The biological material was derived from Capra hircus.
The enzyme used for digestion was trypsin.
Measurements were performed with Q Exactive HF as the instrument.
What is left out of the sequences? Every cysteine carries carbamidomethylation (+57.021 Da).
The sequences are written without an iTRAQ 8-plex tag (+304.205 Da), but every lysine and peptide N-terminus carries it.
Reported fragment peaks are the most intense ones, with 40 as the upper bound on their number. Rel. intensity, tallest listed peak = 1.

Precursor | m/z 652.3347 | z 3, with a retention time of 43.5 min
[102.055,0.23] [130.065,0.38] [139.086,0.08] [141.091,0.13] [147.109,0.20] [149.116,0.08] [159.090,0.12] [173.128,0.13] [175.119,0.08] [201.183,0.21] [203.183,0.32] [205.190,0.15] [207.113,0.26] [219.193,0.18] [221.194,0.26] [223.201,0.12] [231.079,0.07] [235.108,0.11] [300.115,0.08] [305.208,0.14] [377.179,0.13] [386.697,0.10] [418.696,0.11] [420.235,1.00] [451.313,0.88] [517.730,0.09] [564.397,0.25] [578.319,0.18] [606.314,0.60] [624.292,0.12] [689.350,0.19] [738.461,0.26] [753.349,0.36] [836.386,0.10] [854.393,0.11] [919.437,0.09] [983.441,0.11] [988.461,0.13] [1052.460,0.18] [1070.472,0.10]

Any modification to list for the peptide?
Yes, it has oxidation on M3.

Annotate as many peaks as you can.
| m/z | ion |
|---|---|
| 451.313 | y(1) +K |
| 564.397 | y(2) +L |
| 738.461 | y(4) +SS |
| 420.235 | b(1) +D |
| 606.314 | b(2) +W |
| 753.349 | b(3) +M[Oxidation] |
| 854.393 | b(4) +T |
| 983.441 | b(5) +E |
| 1070.472 | b(6) +S |
| 689.350 | b(3)-64 |
| 836.386 | b(4)-18 |
| 919.437 | b(5)-64 |
| 1052.460 | b(6)-18 |
| 578.319 | a(2) |
| 207.113 | SF-28 internal |
| 235.108 | SF internal |
| 102.055 | imm(E) |
| 159.090 | imm(W) |
| 305.208 | whole tag |

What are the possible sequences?
DWM[Oxidation]TESFSSLK
Conf.: 0.99

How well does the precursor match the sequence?
-7.4 ppm, based on a calculated m/z of 652.3395.

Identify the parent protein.
Apolipoprotein C-III (A0A8C2NWV2), residues 67 to 77 (not unique: other genes encoding it, 2).

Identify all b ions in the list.
b1, b2, b3, b4, b5 and b6.